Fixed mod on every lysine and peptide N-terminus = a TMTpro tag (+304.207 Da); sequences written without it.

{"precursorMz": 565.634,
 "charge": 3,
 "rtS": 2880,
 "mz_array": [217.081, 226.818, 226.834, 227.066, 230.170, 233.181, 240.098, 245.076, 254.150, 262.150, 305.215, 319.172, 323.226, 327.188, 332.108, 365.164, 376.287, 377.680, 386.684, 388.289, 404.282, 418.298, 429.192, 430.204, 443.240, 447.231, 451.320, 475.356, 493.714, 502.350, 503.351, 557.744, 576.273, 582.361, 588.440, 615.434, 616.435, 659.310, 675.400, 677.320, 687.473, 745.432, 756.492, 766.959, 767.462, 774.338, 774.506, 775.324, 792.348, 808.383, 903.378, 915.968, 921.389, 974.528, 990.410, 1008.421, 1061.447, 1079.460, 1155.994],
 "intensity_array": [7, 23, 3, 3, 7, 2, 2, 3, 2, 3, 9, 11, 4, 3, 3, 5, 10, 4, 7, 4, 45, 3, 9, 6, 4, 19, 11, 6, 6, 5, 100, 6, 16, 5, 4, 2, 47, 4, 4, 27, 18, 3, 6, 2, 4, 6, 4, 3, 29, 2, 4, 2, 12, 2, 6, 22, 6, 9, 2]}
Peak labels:
| m/z | ion |
|---|---|
| 217.08 | internal-SE |
| 227.07 | internal-ED-18 |
| 245.08 | internal-ED |
| 262.15 | y2 |
| 305.22 | tag ion |
| 319.17 | y3 |
| 332.11 | internal-SED |
| 376.29 | a1 |
| 404.28 | b1 |
| 430.20 | y4-17 |
| 447.23 | y4 |
| 475.36 | a2 |
| 503.35 | b2 |
| 576.27 | y5 |
| 588.44 | a3 |
| 616.44 | b3 |
| 659.31 | y6-18 |
| 677.32 | y6 |
| 687.47 | b4 |
| 756.49 | b5-18 |
| 774.34 | y7-18 |
| 774.51 | b5 |
| 775.32 | y7-17 |
| 792.35 | y7 |
| 903.38 | y8-18 |
| 921.39 | y8 |
| 990.41 | y9-18 |
| 1008.42 | y9 |
| 1061.45 | y10-18 |
| 1079.46 | y10 |
Peptide: VVIASEDTEQGSR (confidence 99%)
Calculated monoisotopic mass: 1693.8807 Da
Share of listed intensity explained: 76%
Bond coverage: 11 of 12
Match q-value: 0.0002
Protein's organism: Bdellovibrio bacteriovorus
Observed mass: 1693.880 Da

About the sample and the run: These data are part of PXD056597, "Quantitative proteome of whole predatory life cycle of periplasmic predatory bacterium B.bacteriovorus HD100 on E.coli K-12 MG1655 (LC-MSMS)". Sample: Bdellovibrio bacteriovorus HD100. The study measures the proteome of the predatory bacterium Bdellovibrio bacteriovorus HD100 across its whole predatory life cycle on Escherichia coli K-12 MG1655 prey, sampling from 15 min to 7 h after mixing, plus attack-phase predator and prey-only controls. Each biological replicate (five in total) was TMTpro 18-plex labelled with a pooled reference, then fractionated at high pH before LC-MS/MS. Sample conditions: strain: HD100 and K-12 MG1655; material: cell pellet; genotype: wild type; medium: Ca/HEPES buffer. The protein sample was treated with trypsin for digestion. What were the spectra measured on? Orbitrap Fusion Lumos.